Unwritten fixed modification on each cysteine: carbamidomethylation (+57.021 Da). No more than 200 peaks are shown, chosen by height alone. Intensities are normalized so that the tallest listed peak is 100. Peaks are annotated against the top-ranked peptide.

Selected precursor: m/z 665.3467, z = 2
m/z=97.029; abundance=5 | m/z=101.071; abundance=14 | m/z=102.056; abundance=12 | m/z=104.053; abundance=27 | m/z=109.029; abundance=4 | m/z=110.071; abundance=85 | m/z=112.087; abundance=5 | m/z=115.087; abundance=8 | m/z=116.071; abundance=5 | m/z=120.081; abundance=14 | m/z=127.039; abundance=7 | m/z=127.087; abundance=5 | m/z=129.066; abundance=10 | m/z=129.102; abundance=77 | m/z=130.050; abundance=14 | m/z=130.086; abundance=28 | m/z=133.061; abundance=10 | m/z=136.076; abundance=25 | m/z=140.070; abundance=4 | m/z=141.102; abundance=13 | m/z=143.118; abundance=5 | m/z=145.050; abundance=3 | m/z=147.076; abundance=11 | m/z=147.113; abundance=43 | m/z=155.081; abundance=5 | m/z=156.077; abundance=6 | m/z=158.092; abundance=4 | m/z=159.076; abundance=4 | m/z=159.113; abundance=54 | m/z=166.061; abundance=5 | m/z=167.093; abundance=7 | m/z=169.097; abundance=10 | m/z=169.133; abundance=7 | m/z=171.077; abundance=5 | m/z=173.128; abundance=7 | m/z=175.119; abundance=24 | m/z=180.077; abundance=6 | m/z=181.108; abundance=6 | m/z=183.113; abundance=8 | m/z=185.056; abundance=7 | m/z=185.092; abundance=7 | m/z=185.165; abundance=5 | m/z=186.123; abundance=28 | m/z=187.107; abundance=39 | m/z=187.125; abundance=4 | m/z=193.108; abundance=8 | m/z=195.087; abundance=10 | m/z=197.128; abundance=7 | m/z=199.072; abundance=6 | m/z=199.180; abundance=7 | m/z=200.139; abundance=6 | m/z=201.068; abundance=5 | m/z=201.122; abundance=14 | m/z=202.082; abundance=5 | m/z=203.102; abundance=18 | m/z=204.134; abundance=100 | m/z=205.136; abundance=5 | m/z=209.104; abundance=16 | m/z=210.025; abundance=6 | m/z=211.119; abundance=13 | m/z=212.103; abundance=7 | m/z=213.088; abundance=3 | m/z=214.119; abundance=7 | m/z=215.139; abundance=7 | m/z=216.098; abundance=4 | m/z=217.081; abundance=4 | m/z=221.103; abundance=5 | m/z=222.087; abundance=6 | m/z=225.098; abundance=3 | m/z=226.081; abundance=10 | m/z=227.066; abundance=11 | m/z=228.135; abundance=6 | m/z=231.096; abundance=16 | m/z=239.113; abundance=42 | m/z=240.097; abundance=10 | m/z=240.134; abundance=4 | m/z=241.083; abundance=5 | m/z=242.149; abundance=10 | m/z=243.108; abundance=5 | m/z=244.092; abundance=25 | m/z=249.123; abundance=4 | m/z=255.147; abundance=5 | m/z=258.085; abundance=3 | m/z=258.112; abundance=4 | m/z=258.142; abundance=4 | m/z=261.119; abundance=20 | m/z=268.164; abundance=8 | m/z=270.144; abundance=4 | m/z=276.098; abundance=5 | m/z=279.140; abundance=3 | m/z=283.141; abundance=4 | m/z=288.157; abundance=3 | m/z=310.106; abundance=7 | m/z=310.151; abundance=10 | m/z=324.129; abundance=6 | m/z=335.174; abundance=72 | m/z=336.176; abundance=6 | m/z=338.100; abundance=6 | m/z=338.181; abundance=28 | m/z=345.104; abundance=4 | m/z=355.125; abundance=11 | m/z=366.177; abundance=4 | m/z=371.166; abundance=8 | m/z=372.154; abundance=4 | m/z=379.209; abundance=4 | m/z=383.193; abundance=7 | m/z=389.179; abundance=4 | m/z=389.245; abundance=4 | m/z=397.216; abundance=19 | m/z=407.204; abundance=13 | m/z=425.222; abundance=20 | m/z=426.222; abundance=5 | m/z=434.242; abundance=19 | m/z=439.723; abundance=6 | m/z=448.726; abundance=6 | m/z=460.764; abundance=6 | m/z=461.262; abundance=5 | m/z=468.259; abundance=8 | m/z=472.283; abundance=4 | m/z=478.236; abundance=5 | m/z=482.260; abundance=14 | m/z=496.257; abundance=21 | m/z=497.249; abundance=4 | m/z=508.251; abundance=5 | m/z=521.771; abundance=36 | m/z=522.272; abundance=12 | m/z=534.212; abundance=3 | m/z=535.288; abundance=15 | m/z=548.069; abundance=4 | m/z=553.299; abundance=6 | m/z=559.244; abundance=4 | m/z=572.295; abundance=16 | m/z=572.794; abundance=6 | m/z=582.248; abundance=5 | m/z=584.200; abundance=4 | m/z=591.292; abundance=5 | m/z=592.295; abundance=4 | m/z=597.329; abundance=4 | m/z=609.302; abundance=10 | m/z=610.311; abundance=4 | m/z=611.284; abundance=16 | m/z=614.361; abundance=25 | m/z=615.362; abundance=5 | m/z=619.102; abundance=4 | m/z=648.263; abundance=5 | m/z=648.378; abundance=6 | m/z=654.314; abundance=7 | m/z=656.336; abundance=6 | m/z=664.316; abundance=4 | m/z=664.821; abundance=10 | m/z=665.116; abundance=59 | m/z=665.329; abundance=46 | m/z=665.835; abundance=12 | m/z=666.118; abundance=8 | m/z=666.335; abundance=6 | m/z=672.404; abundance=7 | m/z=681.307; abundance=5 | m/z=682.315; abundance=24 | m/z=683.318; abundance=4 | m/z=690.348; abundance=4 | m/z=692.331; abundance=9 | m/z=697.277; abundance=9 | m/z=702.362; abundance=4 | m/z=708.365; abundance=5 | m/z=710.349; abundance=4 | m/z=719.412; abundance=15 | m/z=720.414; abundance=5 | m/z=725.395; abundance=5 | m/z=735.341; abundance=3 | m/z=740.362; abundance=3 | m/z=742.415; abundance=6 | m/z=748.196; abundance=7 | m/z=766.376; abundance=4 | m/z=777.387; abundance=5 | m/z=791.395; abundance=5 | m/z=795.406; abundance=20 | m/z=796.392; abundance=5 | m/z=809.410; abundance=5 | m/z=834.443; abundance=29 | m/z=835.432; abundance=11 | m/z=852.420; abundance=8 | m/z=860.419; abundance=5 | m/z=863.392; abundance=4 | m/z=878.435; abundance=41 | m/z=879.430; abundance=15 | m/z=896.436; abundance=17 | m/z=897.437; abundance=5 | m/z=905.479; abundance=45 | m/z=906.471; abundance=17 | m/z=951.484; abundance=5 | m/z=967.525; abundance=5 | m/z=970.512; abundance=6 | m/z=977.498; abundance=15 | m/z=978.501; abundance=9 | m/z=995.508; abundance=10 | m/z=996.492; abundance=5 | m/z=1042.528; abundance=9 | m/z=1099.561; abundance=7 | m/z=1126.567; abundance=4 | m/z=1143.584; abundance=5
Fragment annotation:
| m/z | ion |
|---|---|
| 104.053 | Imm-M |
| 110.071 | Imm-H |
| 129.102 | y1-H2O |
| 130.086 | y1-NH3 |
| 147.113 | y1 |
| 159.113 | a2 |
| 169.097 | b2-H2O |
| 173.128 | int. VT-CO |
| 181.108 | int. HA-CO |
| 183.113 | int. VT-H2O |
| 186.123 | y2-H2O |
| 187.107 | b2 |
| 187.125 | y2-H2O iso1 |
| 197.128 | int. LT-H2O |
| 201.122 | int. VT |
| 204.134 | y2 |
| 205.136 | y2 iso1 |
| 209.104 | int. HA |
| 211.119 | int. TH-CO |
| 215.139 | int. LT |
| 221.103 | int. TH-H2O |
| 239.113 | int. TH |
| 270.144 | b3-H2O |
| 288.157 | b3 |
| 310.151 | int. THA |
| 324.129 | int. HAN[Deamidated] |
| 335.174 | y3 |
| 336.176 | y3 iso1 |
| 338.181 | int. VTH |
| 397.216 | a4 |
| 407.204 | b4-H2O |
| 425.222 | b4 |
| 426.222 | b4 iso1 |
| 434.242 | y4 |
| 439.723 | b9-H2O(2+) |
| 448.726 | b9(2+) |
| 468.259 | a5 |
| 478.236 | b5-H2O |
| 496.257 | b5 |
| 521.771 | y10(2+) |
| 522.272 | y10(2+) iso1 |
| 535.288 | y5 |
| 572.295 | y11(2+) |
| 572.794 | y11(2+) iso1 |
| 611.284 | b6 |
| 648.378 | y6 |
| 656.336 | precursor-H2O(2+) |
| 682.315 | b7 |
| 683.318 | b7 iso1 |
| 719.412 | y7 |
| 720.414 | y7 iso1 |
| 777.387 | b8-H2O |
| 795.406 | b8 |
| 834.443 | y8 |
| 878.435 | b9-H2O |
| 879.430 | b9-H2O iso1 |
| 896.436 | b9 |
| 897.437 | b9 iso1 |
| 905.479 | y9 |
| 967.525 | a10 |
| 977.498 | b10-H2O |
| 978.501 | b10-H2O iso1 |
| 995.508 | b10 |
| 1042.528 | y10 |
| 1126.567 | b11 |
| 1143.584 | y11 |
Best match: SVTHAN[Deamidated]ALTVMGK [99%]
Molecular formula: C56H96N16O19S; Calculated mass: 1328.6758 Da; Intensity explained: 55%; Cleavages seen: 11 of 12; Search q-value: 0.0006; Residues the ladder does not order: S1-V2

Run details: The protein sample was treated with trypsin for digestion. Instrument: Q Exactive HF, HCD.